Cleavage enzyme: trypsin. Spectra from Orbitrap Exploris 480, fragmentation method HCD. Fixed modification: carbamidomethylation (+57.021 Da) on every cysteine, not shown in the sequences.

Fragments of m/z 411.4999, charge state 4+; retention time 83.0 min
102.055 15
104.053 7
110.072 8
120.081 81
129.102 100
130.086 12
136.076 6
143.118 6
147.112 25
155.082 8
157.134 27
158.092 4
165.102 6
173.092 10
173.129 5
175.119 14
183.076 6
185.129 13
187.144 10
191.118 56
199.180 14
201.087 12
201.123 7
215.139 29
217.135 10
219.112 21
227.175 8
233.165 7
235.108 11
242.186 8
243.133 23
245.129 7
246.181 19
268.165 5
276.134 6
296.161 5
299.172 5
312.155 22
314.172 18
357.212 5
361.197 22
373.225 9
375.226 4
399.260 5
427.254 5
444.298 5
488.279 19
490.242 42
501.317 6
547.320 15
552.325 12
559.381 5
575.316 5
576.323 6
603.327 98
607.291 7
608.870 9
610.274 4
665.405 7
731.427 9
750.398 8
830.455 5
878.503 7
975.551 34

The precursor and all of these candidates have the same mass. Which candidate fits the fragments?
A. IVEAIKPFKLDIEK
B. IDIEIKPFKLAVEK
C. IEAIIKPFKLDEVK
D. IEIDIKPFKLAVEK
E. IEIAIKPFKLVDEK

Choice C (IEAIIKPFKLDEVK).

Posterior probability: 0.99
Ions assigned: 129.102 y1-H2O+; 603.327 y5+; 120.081 imm. F; 490.242 y4+; 975.551 y8+; 215.139 a2+; 157.134 internal-AI-CO; 147.112 y1+; 243.133 b2+; 246.181 y2+; 488.279 y8++; 314.172 b3+; 102.055 imm. E; 199.180 internal-II-CO; 185.129 internal-AI; 201.087 internal-EA; 552.325 y9++; 130.086 y1-NH3+; 173.092 internal-EA-CO; 731.427 y6+; 373.225 internal-KPF; 608.870 y10++; 242.186 internal-IK; 227.175 internal-II; 878.503 y7+; 665.405 y11++; 245.129 internal-PF; 501.317 internal-KPFK; 183.076 internal-EA-H2O; 357.212 y3-H2O+; 399.260 a4+; 296.161 b3-H2O+; 427.254 b4+; 375.226 y3+